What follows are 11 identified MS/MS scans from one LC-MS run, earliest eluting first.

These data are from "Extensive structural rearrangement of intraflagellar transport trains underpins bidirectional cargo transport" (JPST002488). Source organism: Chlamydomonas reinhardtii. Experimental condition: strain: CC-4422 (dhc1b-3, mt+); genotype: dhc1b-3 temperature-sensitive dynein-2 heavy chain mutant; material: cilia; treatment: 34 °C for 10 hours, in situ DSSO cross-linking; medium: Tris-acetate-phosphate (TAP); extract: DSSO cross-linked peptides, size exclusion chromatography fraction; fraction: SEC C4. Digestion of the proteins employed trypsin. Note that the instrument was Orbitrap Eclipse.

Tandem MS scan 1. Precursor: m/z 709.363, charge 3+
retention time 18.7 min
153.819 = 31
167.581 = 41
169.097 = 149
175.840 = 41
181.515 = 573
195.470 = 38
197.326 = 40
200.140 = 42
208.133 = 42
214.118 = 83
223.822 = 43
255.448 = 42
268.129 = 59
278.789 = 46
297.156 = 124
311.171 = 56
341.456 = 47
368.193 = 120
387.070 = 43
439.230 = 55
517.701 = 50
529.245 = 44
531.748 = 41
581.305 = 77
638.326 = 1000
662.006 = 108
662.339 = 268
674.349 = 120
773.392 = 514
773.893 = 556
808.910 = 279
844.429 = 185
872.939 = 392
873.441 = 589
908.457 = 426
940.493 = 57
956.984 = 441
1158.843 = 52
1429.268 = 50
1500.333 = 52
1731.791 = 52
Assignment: AAAPAGAAPAQRPYSASAAEAAR, probability 0.90
Backbone bonds with an ion: 7 of 22 | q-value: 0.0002 | Protein: Uncharacterized protein (CHLRE_17g727050v5, A0A2K3CQQ8) | Location: 697-719
Annotated peaks: 169.097 -> AP internal | 214.118 -> b3 | 297.156 -> PAQ internal | 311.171 -> b4 | 368.193 -> APAQ internal | 439.230 -> b6 | 581.305 -> b8 | 638.326 -> y20(3+) | 662.006 -> y21(3+) | 773.392 -> y15(2+) | 773.893 -> y15(2+) 13C | 808.910 -> y16(2+) | 844.429 -> y17(2+) | 872.939 -> y18(2+) | 873.441 -> y18(2+) 13C | 908.457 -> y19(2+) | 956.984 -> y20(2+)

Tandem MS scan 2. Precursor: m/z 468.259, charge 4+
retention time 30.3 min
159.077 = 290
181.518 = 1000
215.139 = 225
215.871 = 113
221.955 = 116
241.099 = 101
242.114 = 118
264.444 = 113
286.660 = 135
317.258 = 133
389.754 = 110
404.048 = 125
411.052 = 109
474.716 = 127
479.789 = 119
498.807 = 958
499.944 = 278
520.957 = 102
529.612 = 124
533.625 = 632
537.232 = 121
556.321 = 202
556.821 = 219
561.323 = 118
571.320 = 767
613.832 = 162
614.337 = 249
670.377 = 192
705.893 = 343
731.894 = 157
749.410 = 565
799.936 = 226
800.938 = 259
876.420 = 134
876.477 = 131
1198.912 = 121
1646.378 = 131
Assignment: SALTSALDDKRGPLAQAR, probability 0.90
Backbone bonds with an ion: 8 of 17 | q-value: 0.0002 | Protein: Tektin (CHLREDRAFT_24358, A8J8F6) | Location: 320-337
Annotated peaks: 159.077 -> b2 | 215.139 -> LT internal | 498.807 -> y9(2+) | 499.944 -> y14(3+) | 533.625 -> y15(3+) | 556.321 -> y10(2+) | 556.821 -> y10(2+) 13C | 571.320 -> y16(3+) | 613.832 -> y11(2+) | 670.377 -> y12(2+) | 705.893 -> y13(2+) | 749.410 -> y14(2+) | 799.936 -> y15(2+)

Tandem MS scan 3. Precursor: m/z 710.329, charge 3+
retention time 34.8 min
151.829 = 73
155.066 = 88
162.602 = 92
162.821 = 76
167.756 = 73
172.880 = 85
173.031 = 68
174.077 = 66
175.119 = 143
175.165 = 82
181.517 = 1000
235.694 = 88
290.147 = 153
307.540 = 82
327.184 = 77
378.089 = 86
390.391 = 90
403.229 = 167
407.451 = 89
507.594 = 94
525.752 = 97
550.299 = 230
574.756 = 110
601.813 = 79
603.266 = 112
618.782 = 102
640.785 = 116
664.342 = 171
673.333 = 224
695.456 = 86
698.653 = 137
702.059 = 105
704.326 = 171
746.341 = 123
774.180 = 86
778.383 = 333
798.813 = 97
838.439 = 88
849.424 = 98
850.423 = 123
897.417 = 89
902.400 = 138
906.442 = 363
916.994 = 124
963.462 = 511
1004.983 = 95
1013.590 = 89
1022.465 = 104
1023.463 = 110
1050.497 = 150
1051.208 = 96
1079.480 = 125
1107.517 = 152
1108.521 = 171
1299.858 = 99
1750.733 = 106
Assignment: KIMGGGEYGEGSGGANNFLDR, probability 0.99
Backbone bonds with an ion: 13 of 20 | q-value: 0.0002 | Protein: SAM domain-containing protein (CHLRE_01g004550v5, A0A2K3E531) | Location: 899-919
Annotated peaks: 175.119 -> y1 | 290.147 -> y2 | 403.229 -> y3 | 525.752 -> y10(2+) | 550.299 -> y4 | 574.756 -> b12-H2O(2+) | 603.266 -> b13-H2O(2+) | 618.782 -> y12(2+) | 640.785 -> b14(2+) | 664.342 -> y5 | 673.333 -> b7 | 704.326 -> parent-H2O(3+) | 778.383 -> y6 | 849.424 -> y7 | 906.442 -> y8 | 963.462 -> y9 | 1022.465 -> b10 | 1023.463 -> b10 13C | 1050.497 -> y10 | 1079.480 -> b11 | 1107.517 -> y11 | 1108.521 -> y11 13C

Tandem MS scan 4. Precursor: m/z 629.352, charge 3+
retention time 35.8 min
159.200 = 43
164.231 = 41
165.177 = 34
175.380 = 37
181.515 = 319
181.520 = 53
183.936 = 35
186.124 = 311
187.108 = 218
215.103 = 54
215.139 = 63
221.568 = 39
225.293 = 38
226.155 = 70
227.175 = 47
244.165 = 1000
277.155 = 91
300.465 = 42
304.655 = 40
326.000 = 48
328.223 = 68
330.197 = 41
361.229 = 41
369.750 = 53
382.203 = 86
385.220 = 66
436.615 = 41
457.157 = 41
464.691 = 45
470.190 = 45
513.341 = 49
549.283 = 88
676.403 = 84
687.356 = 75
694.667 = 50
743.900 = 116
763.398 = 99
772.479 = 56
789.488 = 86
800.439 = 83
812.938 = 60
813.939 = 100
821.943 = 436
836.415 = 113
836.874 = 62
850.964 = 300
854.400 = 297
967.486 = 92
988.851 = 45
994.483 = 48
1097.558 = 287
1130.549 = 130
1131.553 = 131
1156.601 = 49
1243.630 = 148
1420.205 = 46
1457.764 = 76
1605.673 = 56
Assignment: GKTILYIPQEDLRDPK, probability 0.90
Backbone bonds with an ion: 7 of 15 | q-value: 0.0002 | Protein: Dynein-1-beta heavy chain, flagellar inner arm I1 complex (DHC10, Q9MBF8) | Location: 177-192
Annotated peaks: 186.124 -> b2 | 215.139 -> TI internal | 226.155 -> y2-H2O | 227.175 -> IL internal | 244.165 -> y2 | 277.155 -> LY internal | 328.223 -> TIL internal | 385.220 -> DLR internal | 470.190 -> PQED internal | 513.341 -> b5 | 549.283 -> y9(2+) | 676.403 -> b6 | 687.356 -> y11(2+) | 743.900 -> y12(2+) | 789.488 -> b7 | 800.439 -> y13(2+) | 812.938 -> b14-H2O(2+) | 821.943 -> b14(2+) | 850.964 -> y14(2+) | 1097.558 -> y9

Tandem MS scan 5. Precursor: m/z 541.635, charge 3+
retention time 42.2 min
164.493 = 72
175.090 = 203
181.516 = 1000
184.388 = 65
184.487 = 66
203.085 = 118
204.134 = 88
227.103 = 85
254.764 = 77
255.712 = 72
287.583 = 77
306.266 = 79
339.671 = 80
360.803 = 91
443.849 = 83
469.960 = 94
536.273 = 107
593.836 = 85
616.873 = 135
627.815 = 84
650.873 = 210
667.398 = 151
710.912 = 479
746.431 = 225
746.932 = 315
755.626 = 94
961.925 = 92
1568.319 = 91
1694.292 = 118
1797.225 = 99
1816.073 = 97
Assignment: MASTFTGLKLQGAIGK, probability 0.90
Backbone bonds with an ion: 5 of 15 | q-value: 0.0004
Annotated peaks: 175.090 -> a2 | 203.085 -> b2 | 204.134 -> y2 | 616.873 -> y12(2+) | 667.398 -> y13(2+) | 710.912 -> y14(2+) | 746.431 -> y15(2+) | 746.932 -> y15(2+) 13C

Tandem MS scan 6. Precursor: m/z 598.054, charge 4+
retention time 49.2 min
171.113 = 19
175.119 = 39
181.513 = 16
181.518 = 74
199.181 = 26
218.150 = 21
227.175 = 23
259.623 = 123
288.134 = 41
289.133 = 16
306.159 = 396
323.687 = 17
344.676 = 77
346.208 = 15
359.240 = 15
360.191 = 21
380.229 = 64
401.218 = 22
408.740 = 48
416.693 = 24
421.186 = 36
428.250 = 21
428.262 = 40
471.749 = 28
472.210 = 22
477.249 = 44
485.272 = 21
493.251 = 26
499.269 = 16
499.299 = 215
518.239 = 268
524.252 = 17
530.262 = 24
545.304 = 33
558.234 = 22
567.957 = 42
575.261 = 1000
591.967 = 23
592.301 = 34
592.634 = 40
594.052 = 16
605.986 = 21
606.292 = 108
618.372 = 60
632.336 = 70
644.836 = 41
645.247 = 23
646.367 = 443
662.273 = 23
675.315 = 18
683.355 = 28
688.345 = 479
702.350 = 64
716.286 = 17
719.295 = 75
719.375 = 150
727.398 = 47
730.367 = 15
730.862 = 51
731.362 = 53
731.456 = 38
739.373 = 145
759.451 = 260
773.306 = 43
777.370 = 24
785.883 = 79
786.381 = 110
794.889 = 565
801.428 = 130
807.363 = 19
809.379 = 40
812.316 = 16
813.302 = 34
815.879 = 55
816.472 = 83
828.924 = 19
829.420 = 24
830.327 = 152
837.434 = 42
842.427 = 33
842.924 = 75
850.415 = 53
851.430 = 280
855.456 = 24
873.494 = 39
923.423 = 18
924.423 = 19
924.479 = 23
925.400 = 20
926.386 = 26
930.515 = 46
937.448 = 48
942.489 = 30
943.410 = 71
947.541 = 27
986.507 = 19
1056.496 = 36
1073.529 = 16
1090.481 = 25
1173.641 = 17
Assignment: RASLAFLGGGKDDDGQLLGPDMR, probability 0.99
Backbone bonds with an ion: 18 of 22 | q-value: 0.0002 | Protein: Ion transport domain-containing protein (CHLRE_10g434600v5, A0A2K3DA34) | Location: 1166-1188
Annotated peaks: 171.113 -> LG internal | 175.119 -> y1 | 199.181 -> LL-CO internal | 227.175 -> LL internal | 259.623 -> y4(2+) | 288.134 -> y5(2+) | 289.133 -> y2-NH3 | 306.159 -> y2 | 323.687 -> b6(2+) | 344.676 -> y6(2+) | 380.229 -> b7(2+) | 401.218 -> y7(2+) | 408.740 -> b8(2+) | 421.186 -> y3 | 428.250 -> b9-H2O(2+) | 428.262 -> b4 | 499.299 -> b5 | 518.239 -> y4 | 530.262 -> b16(3+) | 558.234 -> y5-NH3 | 567.957 -> b17(3+) | 575.261 -> y5 | 618.372 -> a6 | 644.836 -> b13(2+) | 646.367 -> b6 | 688.345 -> y6 | 702.350 -> b14(2+) | 730.862 -> b15(2+) | 731.362 -> b15(2+) 13C | 731.456 -> a7 | 759.451 -> b7 | 785.883 -> b16-H2O(2+) | 786.381 -> b16-NH3(2+) | 794.889 -> b16(2+) | 801.428 -> y7 | 807.363 -> y16-NH3(2+) | 815.879 -> y16(2+) | 816.472 -> b8 | 842.427 -> b17-H2O(2+) | 842.924 -> b17-NH3(2+) | 851.430 -> b17(2+) | 873.494 -> b9 | 930.515 -> b10 | 937.448 -> y18-NH3(2+) | 986.507 -> y9 | 1173.641 -> b12

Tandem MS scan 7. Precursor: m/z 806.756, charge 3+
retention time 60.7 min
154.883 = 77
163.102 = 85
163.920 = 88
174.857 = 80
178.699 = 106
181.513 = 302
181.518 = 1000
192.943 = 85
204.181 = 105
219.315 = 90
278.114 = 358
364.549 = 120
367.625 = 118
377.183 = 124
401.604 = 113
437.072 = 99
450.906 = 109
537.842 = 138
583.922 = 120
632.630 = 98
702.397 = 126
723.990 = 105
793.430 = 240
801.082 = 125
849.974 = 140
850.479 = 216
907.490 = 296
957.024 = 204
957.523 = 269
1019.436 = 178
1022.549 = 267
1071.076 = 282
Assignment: YNVEVDLPPERLEELKEAFK, probability 0.90
Backbone bonds with an ion: 6 of 19 | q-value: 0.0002 | Protein: EF-hand domain-containing protein (CHLRE_03g178350v5, A0A2K3DXK0) | Location: 6-25
Annotated peaks: 278.114 -> b2 | 377.183 -> b3 | 793.430 -> y13(2+) | 801.082 -> parent-NH3(3+) | 849.974 -> y14(2+) | 850.479 -> y14(2+) 13C | 907.490 -> y15(2+) | 957.024 -> y16(2+) | 957.523 -> y16(2+) 13C | 1071.076 -> y18(2+)

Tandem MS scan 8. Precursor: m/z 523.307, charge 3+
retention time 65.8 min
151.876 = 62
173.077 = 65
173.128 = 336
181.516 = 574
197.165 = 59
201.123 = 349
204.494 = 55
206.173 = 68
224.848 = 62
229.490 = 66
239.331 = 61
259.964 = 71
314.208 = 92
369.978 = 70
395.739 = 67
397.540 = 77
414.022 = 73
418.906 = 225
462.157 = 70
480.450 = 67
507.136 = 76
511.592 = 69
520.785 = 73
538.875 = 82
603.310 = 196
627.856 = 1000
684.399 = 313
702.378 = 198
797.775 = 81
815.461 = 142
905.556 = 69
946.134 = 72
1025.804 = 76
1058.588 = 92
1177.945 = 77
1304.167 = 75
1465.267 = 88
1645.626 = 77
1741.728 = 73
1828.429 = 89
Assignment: SLLPVDKLVEAVER, probability 0.90
Backbone bonds with an ion: 6 of 13 | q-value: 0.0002 | Protein: Clathrin heavy chain (CHLRE_02g101400v5, A0A2K3E2B8) | Location: 849-862
Annotated peaks: 173.128 -> a2 | 201.123 -> b2 | 314.208 -> b3 | 418.906 -> y11(3+) | 520.785 -> y9-H2O(2+) | 603.310 -> y5 | 627.856 -> y11(2+) | 684.399 -> y12(2+) | 702.378 -> y6 | 815.461 -> y7 | 1058.588 -> y9

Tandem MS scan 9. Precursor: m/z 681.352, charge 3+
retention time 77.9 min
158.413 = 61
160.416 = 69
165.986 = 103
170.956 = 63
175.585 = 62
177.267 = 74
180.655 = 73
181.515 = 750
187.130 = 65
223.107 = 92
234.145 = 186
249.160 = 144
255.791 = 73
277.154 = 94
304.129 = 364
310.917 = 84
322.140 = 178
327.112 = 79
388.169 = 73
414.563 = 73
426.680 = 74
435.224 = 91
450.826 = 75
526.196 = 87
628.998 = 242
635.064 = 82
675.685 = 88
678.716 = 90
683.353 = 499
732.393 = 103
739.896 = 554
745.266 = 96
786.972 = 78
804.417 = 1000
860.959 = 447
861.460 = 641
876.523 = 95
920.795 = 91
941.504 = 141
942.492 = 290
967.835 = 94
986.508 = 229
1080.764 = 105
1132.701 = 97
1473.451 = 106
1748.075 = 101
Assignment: ASYLEIYNEEVRDLLSK, probability 0.90
Backbone bonds with an ion: 6 of 16 | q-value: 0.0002
Annotated peaks: 234.145 -> y2 | 249.160 -> YL-CO internal | 277.154 -> YL internal | 304.129 -> b3-H2O | 322.140 -> b3 | 435.224 -> b4 | 683.353 -> y11(2+) | 739.896 -> y12(2+) | 804.417 -> y13(2+) | 860.959 -> y14(2+) | 861.460 -> y14(2+) 13C | 942.492 -> y15(2+)

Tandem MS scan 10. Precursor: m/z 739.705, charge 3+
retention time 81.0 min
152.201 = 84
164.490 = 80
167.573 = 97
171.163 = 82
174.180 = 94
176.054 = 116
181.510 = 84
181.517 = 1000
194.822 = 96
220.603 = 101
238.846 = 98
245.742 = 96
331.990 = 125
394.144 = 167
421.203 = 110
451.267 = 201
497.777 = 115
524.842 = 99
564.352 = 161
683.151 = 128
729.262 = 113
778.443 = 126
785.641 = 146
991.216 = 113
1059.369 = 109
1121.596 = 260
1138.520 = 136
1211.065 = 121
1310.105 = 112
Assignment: MDFVAASFVQSQQDVLYIR, probability 0.90
Backbone bonds with an ion: 5 of 18 | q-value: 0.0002 | Protein: Pyruvate kinase (CHLRE_05g234700v5, A0A2K3DST4) | Location: 1461-1479
Annotated peaks: 394.144 -> b3 | 451.267 -> y3 | 564.352 -> y4 | 778.443 -> y6 | 1121.596 -> y9

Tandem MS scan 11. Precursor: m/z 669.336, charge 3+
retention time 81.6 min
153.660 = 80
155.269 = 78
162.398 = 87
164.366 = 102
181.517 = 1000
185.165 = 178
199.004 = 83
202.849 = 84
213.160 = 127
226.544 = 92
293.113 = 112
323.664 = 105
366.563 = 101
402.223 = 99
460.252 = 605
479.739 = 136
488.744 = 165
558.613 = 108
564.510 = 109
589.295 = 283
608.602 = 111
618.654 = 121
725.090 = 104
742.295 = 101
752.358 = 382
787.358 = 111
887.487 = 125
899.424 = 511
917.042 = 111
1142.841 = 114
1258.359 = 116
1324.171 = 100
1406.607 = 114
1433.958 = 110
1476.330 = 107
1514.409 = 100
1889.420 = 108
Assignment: VLEGYIMSTLFYEPSTR, probability 0.90
Backbone bonds with an ion: 5 of 16 | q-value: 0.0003 | Protein: aspartate carbamoyltransferase (CHLRE_02g079700v5, A0A2K3E0J4) | Location: 95-111
Annotated peaks: 185.165 -> a2 | 213.160 -> b2 | 460.252 -> y4 | 589.295 -> y5 | 752.358 -> y6 | 899.424 -> y7